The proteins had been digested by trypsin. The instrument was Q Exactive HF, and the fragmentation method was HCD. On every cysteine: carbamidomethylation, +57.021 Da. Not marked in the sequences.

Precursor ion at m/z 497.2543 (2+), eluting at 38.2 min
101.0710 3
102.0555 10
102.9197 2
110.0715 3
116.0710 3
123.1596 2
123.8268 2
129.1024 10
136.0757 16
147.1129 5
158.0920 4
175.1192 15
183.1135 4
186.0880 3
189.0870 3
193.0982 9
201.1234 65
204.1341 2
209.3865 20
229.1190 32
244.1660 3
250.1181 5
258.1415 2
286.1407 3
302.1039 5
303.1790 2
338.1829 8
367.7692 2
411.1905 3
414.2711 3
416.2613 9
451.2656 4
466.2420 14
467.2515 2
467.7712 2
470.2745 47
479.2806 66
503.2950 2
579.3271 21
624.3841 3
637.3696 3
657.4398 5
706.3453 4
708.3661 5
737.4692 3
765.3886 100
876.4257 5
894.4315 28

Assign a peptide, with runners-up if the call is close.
{"VEGEIQYR": 0.99}

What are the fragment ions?
765.3886	y6
201.1234	a2
229.1190	b2
894.4315	y7
579.3271	y4
136.0757	Imm-Y
175.1192	y1
466.2420	y3
102.0555	Imm-E
338.1829	y2
708.3661	y5
876.4257	y7-18
158.0920	y1-17
286.1407	b3
101.0710	Imm-Q

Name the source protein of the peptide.
Phosphate ABC transporter ATP-binding protein (BSQ49_08565, A0A3Q8CCQ7, Liquorilactobacillus hordei), residues 80 to 87.